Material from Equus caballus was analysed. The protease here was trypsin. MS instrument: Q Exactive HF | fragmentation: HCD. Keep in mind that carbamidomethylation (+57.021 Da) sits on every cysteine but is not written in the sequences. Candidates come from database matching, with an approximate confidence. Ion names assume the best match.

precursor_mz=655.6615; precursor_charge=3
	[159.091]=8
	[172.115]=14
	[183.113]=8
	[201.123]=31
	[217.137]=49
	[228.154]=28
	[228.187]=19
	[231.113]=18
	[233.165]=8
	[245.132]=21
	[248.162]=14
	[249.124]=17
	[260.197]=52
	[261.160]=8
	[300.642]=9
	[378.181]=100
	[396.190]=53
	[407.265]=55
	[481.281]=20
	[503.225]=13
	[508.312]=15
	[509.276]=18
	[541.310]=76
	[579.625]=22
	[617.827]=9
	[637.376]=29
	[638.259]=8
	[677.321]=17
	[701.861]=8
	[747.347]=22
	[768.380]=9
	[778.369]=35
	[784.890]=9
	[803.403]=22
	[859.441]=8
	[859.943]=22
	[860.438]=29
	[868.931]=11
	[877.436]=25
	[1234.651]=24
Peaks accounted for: a2 201.123, y16+++ 579.625, y11++ 617.827, y6 677.321, y7 778.369, y14++ 784.890, y16++ 868.931, y8 877.436, y11 1234.651
Proposed peptides:
1. EVPAGNYPFIVTSDDGRK - 0.90
Modifications: none
Elemental formula: C87H133N23O29
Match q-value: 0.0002
Measured neutral mass: 1963.963 Da